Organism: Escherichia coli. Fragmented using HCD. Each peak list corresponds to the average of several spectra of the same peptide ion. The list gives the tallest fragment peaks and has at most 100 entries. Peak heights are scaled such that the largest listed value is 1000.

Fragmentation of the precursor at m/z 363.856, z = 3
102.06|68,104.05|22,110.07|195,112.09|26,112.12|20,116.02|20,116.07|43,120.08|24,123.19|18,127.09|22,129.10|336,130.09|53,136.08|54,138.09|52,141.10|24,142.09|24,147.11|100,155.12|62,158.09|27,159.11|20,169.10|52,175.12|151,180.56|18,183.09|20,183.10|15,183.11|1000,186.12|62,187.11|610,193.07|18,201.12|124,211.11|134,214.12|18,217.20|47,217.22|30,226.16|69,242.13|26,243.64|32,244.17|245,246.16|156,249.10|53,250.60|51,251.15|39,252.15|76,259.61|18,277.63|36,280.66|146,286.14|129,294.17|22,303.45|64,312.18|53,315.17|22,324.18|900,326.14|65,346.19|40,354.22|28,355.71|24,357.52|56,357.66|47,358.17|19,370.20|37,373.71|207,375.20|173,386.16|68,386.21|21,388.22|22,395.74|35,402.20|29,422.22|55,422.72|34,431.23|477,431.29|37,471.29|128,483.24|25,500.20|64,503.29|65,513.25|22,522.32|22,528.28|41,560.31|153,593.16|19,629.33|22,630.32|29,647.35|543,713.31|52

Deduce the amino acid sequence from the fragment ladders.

Neutral mass 1088.546 Da (precursor m/z 363.856, 3+).

y ladder, read from the C-terminal end, beginning with water plus a proton (19.018):
y1 175.12: +156.10 = R
y2 246.16: +71.04 = A
y3 375.20: +129.04 = E
y4 503.29: +128.09 = K
y5 560.31: +57.02 = G
y6 647.35: +87.04 = S
Step from the last y ion to MH+: 442.20 = an unassigned stretch

Combined: (442.20 Da)SGKEAR. These steps give only the mass of each gap.

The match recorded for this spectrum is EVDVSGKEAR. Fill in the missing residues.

Gap 442.20 -> EVDV (442.206)
Calculated mass 1088.546 Da; observed 1088.546 Da.

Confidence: 99%
Assigned peaks:
ion	m/z
y_1	175.12
y_2	246.16
y_3	375.20
y_4	503.29
y_4 2+	252.15
y_5	560.31
y_5 2+	280.66
y_6	647.35
y_6 2+	324.18
y_7 2+	373.71
y_8 2+	431.23
y_1-NH3	158.09
y_4-NH3 2+	243.64
y_6-H2O	629.33
y_6-NH3	630.32
y_6-H2O 2+	315.17
y_8-H2O 2+	422.22
b_2-H2O	211.11
b_3-H2O	326.14
a_1	102.06
a_2	201.12
VS-CO internal	159.11
VS-H2O internal	169.10
GK internal	186.12
VS internal	187.11
GKEA internal	386.21
SGKE internal	402.20
R-NH3 immonium	112.09
y_8-H2O 2+ 13C	422.72